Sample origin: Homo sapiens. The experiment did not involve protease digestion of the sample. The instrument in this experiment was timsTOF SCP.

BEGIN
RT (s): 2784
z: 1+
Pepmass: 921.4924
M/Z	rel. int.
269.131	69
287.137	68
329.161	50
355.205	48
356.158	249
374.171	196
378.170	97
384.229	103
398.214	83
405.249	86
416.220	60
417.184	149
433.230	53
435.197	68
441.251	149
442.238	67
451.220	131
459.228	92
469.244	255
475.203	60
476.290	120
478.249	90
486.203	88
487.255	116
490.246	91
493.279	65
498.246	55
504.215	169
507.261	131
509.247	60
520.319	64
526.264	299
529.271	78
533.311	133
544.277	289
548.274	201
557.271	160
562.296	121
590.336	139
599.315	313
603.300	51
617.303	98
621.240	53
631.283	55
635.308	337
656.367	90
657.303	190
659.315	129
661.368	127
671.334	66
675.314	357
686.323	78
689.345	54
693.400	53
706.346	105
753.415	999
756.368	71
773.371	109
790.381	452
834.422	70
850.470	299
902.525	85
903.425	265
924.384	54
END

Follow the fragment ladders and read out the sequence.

In neutral form, the 1+ precursor at m/z 921.4924 has a mass of 920.485 Da.

Starting from water plus a proton (19.018), the y series reads from the C-terminus:
y? 656.367: +637.349 = an unresolved gap
y? 753.415: +97.048 = P
y? 850.470: +97.055 = P
From the final y ion to the full peptide (MH+): 71.02 = A

With a proton (1.007) as the starting point, the b ladder from the N-terminus reads:
b? 476.290: +475.283 = an unresolved gap
b? 533.311: +57.021 = G
b? 590.336: +57.025 = G
b? 661.368: +71.032 = A
From: last b ion; to: whole peptide (MH+ - H2O); difference: 242.11 = a gap (could be E + L/I, or N + Q, in either order)

Across the two ladders, b 476.290 to the complement of y 656.367: 210.16 = an unresolved gap

Result: APP[210.16]GGA[242.11], incomplete where a mass is shown.

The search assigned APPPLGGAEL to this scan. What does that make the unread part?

210.16: PL, 210.137 by calculation
242.11: EL, 242.127 by calculation
Peptide mass: 920.497 Da (calculated).

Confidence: 0.90
Identified fragments: internal PPPL (405.249); b5 (476.290); internal PPLGGA (493.279); b6 (533.311); b7 (590.336); y7 (656.367); b8 (661.368); y8 (753.415); y9 (850.470)